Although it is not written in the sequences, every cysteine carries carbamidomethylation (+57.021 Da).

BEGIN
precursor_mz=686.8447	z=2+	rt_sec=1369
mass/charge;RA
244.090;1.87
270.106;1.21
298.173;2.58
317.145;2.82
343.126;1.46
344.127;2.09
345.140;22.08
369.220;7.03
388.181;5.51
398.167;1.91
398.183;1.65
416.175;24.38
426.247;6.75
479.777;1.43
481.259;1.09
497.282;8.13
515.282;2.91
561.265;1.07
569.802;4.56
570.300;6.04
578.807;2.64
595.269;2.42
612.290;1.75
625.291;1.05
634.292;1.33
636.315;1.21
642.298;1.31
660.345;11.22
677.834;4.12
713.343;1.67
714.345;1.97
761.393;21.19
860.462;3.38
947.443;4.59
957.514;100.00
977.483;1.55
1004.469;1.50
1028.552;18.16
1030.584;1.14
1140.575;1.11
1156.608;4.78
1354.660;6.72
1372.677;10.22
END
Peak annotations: 369.220 = y(3) +PPR; 426.247 = y(4) +G; 497.282 = y(5) +A; 660.345 = y(6) +Y; 761.393 = y(7) +T; 860.462 = y(8) +V; 957.514 = y(9) +P; 1028.552 = y(10) +A; 1156.608 = y(11) +Q; 578.807 = y(11)²⁺; 636.315 = y(12)²⁺ +D; 345.140 = b(3) +TDQ; 416.175 = b(4) +A; 612.290 = b(6) +PV; 713.343 = b(7) +T; 947.443 = b(9) +YA; 1004.469 = b(10) +G; 569.802 = y(11)-H2O²⁺; 570.300 = y(11)-NH3²⁺; 398.167 = b(4)-H2O; 595.269 = b(6)-NH3; 317.145 = a(3); 388.181 = a(4); 677.834 = precursor-H2O²⁺; 1372.677 = precursor; 244.090 = int DQ; 298.173 = int PVT
Candidate sequences:
1. TDQAPVTYAGPPR [near certain]
PTMs: none
Elemental formula: C60H93N17O20
Error: -2.5 ppm
Bond coverage: 10 of 12
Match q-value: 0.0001
Protein's organism: Caulobacter vibrioides
Observed mass: 1371.675 Da

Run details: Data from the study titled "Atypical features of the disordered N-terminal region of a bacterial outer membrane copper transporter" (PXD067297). The specimen is from Caulobacter vibrioides NA1000. Experimental condition: strain: NA1000; medium: PYE. Protease: trypsin. Instrument | timsTOF Pro.